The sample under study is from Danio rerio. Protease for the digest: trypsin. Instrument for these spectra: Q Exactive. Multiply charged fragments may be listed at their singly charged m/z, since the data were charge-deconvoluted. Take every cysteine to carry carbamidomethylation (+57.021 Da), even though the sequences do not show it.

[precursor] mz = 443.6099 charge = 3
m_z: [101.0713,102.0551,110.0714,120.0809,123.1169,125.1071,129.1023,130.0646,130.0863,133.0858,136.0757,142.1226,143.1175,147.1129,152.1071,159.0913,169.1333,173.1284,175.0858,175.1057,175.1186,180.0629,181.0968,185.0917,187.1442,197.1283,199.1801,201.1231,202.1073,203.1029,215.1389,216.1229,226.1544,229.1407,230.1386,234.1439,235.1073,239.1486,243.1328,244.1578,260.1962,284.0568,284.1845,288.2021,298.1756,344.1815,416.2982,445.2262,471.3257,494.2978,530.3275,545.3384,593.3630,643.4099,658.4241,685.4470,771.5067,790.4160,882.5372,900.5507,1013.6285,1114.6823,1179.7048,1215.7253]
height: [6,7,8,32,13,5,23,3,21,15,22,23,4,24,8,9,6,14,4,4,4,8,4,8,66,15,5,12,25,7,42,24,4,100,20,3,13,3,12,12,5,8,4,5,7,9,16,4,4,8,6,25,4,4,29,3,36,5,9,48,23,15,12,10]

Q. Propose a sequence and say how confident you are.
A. LTTLELLEIRK [98%]

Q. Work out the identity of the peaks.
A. 187.14 a2; 900.55 y7; 215.14 b2; 771.51 y6; 658.42 y5; 545.34 y4; 147.11 y1; 129.10 y1-H2O; 1013.63 y8; 130.09 y1-NH3; 416.30 y3; 197.13 b2-H2O; 1114.68 y9; 243.13 internal-LE; 1215.73 y10; 882.54 y7-H2O; 344.18 internal-TLE; 185.09 internal-TT-H2O; 203.10 internal-TT; 102.06 Imm-E; 298.18 b3-H2O; 175.11 internal-TT-CO; 445.23 internal-TTLE

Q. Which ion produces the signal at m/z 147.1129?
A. The ion y1 accounts for m/z 147.1129: the last residue (K), charge 1+.

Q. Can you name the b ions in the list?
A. b2.

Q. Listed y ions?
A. y1, y3, y4, y5, y6, y7, y8, y9 and y10.

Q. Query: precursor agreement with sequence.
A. The calculated m/z is 443.6098, so the error is +0.3 ppm.